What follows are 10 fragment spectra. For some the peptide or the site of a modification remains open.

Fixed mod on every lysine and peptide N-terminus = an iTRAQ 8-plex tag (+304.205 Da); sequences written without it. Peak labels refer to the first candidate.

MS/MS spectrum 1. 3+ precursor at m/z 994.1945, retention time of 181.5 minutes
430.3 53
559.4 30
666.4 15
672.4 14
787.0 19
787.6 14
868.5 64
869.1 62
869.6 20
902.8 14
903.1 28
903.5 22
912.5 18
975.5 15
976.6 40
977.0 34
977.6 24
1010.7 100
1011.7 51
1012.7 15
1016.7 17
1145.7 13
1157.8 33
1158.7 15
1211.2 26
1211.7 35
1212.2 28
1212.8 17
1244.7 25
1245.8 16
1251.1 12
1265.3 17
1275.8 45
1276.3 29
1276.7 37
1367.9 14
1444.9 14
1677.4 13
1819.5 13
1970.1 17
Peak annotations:
430.3	y4
559.4	y5
666.4	b8++
672.4	y6
787.0	b10++
868.5	b11++
903.1	b12-H2O++
976.6	b13-H2O++
1010.7	y9
1011.7	y9 13C
1016.7	b6
1145.7	b7
1157.8	y10
1158.7	y10 13C
1211.2	b17++
1244.7	y11
1245.8	y11 13C
1265.3	y21-H2O++
1275.8	b18++
1367.9	b20++
1444.9	b9
1970.1	b13
Matches:
#1 QQLGWVEWLQYSFPLQLEPSAR via the M+1 peak [0.85]
#2 something unlisted [0.15]

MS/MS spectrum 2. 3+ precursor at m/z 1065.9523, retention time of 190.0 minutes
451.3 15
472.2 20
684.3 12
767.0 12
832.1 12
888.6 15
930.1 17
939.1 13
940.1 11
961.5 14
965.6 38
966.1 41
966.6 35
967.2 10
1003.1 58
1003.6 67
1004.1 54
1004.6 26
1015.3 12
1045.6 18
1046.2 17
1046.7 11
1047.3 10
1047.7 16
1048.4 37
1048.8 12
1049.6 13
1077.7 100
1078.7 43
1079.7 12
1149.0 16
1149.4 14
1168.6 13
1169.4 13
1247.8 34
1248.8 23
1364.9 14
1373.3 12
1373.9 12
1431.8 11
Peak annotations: no ion series assigned
Matches: none found

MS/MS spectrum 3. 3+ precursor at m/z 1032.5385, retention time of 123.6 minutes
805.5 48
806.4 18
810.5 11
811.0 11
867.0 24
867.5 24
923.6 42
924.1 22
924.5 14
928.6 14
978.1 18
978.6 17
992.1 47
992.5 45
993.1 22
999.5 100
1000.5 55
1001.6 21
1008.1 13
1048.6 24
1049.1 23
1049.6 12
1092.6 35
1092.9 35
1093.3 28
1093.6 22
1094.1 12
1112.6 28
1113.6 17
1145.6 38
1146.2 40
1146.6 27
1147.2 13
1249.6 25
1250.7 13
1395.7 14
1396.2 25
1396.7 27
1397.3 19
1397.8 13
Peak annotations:
805.5	b4
806.4	b4 13C
867.5	y14++
978.1	b15-H2O++
1145.6	y20++
Matches:
#1 Q(+0.98)ELEATSLLAEQLLQQEGYAQDRR via the M+1 peak [0.50]
#2 something unlisted [0.50]

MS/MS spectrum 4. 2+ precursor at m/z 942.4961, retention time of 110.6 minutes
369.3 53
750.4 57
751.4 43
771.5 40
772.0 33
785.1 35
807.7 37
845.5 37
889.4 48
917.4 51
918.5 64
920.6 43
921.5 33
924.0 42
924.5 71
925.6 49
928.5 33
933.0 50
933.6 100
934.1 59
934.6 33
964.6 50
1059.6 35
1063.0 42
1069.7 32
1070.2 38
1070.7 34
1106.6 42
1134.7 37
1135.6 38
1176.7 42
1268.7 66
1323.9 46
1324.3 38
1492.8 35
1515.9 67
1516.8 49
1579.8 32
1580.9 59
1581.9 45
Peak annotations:
369.3	y3
750.4	y6
920.6	y8
933.6	prec-H2O++
964.6	b6
1106.6	y9
1134.7	b8
1492.8	y13
1515.9	b11
1516.8	b11 13C
Matches:
#1 SSGELWGIHLMPPR [0.45]
#2 something unlisted [0.55]

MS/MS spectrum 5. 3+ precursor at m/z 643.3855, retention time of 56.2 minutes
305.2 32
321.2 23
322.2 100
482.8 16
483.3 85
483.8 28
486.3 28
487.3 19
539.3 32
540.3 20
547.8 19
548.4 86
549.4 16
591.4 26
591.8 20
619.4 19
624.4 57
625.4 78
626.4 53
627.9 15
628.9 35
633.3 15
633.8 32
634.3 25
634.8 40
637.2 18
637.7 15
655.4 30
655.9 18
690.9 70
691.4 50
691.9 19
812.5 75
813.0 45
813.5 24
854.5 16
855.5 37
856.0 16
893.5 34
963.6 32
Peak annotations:
483.3	b3++
547.8	b4++
548.4	y2
549.4	y2 13C
591.4	b5++
619.4	y3
637.7	prec-H2O+++
655.4	b6++
690.9	b7++
963.6	y6
Matches:
#1 KLN(+0.98)ESQAPK [0.95]

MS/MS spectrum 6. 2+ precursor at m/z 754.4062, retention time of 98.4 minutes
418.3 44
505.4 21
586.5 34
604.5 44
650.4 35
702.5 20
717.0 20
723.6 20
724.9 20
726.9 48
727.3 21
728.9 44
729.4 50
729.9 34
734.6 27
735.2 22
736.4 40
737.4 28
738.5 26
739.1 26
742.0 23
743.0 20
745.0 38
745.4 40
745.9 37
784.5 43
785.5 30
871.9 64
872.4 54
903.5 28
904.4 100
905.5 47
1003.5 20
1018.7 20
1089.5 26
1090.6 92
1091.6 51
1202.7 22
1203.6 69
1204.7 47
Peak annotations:
418.3	b1
505.4	b2
586.5	b3-H2O
604.5	b3
745.4	prec-H2O++
784.5	b5-H2O
904.4	y7
905.5	y7 13C
1003.5	y8
1018.7	b7
1090.6	y9
1091.6	y9 13C
Matches:
#1 LSVPTSEWQ(+0.98)R [0.95]

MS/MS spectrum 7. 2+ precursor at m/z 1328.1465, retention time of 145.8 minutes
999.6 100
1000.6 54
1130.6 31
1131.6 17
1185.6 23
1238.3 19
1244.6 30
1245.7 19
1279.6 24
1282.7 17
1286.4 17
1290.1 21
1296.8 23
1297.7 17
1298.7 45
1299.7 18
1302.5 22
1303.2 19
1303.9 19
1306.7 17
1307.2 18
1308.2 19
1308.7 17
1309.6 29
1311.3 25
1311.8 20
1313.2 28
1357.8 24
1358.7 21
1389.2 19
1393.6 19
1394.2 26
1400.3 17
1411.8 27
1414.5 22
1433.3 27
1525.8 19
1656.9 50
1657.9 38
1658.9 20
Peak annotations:
999.6	y8
1000.6	y8 13C
1130.6	y9
1131.6	y9 13C
1185.6	b7
1244.6	y10
1245.7	y10 13C
1298.7	b8
1299.7	b8 13C
1357.8	y11
1358.7	y11 13C
1411.8	b9
1525.8	b10
1656.9	b11
1657.9	b11 13C
Matches:
#1 QQNAFYEILNMPNLNEEQR [0.85]
#2 something unlisted [0.15]

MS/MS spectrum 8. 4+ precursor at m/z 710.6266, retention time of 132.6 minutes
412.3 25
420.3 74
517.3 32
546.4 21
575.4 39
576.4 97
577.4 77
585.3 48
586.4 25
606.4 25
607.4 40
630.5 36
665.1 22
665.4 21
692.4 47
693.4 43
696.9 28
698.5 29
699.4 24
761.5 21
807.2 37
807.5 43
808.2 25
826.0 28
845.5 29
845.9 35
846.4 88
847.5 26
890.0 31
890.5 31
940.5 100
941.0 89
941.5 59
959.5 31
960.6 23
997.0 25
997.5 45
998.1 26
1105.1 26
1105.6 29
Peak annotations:
420.3	b1
517.3	b2
585.3	y4
630.5	b3
665.1	y13+++
696.9	y8++
698.5	y5
761.5	y9++
807.5	y17+++
845.5	y6
846.4	b5
847.5	b5 13C
890.0	y11++
959.5	b6
997.0	y13++
1105.1	y15++
Matches:
#1 DPLSEITEQEKDFLWSHR via the M+1 peak [0.60]
#2 DPLSEITEQ(+0.98)EKDFLWSHR [0.25]
Deamidation and a 13C precursor both add about 1 Da.

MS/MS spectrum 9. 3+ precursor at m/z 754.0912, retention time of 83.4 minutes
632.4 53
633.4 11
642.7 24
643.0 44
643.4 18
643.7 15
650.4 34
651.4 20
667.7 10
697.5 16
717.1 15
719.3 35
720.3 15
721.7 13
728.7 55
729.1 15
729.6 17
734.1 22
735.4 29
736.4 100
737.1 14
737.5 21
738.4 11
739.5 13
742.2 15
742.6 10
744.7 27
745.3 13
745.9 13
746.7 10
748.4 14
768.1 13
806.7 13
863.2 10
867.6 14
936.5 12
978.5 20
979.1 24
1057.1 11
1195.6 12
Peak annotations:
748.4	prec-H2O+++
936.5	y8
1195.6	y11
Matches:
#1 KVTQGTTSVVQSFNR [0.45]
#2 something unlisted [0.55]

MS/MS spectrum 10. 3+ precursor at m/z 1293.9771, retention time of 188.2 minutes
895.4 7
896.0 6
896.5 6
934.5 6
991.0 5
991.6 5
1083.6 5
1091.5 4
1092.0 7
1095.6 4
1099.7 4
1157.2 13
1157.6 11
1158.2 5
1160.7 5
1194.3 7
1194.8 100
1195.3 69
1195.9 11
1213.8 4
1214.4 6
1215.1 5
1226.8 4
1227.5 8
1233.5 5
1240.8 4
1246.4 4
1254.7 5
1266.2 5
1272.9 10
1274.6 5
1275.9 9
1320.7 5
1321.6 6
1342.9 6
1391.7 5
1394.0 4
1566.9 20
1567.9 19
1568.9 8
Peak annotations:
934.5	b13++
991.0	b14++
1091.5	b17++
1099.7	y9
1157.2	b18++
1227.5	y10
1566.9	y13
1567.9	y13 13C
Matches:
#1 QHANLFINLFSM(+15.99)MLGSGMPELQSFDDIAYIR via the M+1 peak [0.30]
#2 QHANLFINLFSMM(+15.99)LGSGMPELQSFDDIAYIR via the M+1 peak [0.25]
#3 something unlisted [0.45]
Too few site-determining ions to place the modification firmly.

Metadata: Sample from Mus musculus. The study asks which proteins bind neuronal PI3K in response to astrocyte-secreted signals. Sample conditions: strain: Ht22; material: cells; extract: PI3K p85 immunoprecipitate; mixed channels: astrocyte conditioned media x3, cell-free media x3, blocking-peptide negative control. Digestion protease: trypsin. The mass spectrometer used was Orbitrap Fusion, with CID as the fragmentation method. Fragment tolerance: 0.5 m/z.